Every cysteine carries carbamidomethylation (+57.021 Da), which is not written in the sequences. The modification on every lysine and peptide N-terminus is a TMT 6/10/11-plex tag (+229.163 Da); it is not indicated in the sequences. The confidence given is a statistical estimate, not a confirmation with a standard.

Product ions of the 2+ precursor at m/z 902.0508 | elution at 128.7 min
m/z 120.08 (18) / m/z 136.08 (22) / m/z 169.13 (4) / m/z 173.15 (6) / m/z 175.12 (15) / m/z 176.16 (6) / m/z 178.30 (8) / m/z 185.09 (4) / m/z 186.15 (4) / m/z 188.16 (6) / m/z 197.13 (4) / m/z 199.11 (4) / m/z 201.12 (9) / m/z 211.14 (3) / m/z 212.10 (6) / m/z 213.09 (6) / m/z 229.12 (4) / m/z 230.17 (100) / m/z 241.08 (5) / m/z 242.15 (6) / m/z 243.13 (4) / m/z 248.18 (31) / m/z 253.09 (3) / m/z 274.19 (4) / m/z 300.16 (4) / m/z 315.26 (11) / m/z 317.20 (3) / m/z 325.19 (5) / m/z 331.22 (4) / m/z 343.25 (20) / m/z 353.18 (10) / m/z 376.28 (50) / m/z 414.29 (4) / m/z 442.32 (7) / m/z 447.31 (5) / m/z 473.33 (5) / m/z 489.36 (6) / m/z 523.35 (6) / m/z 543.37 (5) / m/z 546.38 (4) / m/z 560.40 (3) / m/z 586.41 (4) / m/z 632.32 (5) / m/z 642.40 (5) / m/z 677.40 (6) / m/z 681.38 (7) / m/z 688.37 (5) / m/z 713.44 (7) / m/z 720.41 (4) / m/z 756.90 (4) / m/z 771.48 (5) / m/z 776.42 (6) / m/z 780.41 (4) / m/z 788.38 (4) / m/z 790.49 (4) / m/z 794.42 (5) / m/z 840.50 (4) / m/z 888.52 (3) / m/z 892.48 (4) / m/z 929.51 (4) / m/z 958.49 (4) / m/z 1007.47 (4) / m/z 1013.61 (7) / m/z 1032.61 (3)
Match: LVTVEELLETAK [0.99]
Molecular formula: C76[13C]8H145N15[15N]2O25
Backbone bonds with an ion: 8 of 11
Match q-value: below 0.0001
Protein match: T-complex protein 11-like protein 1 (Tcp11l1, Q8BTG3)
Taxon: Mus musculus
Stretches of unproven order: V4-E5, E6-L7, E9-T10
Ion assignments:
  230.17 cleaved tag
  315.26 a1
  343.25 b1
  376.28 y1
  442.32 b2
  447.31 y2
  543.37 b3
  677.40 y4
  771.48 b5
  790.49 y5
  1013.61 b7
  1032.61 y7

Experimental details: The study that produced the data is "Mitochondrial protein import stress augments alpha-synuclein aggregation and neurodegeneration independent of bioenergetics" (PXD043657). The analysed material came from Mus musculus. Sample details: material: spinal cord, Triton X-100 insoluble fraction; extract: 0.5% Triton X-100 insoluble fraction. Protein digestion was performed with trypsin. The peptides were measured on Orbitrap Fusion Lumos.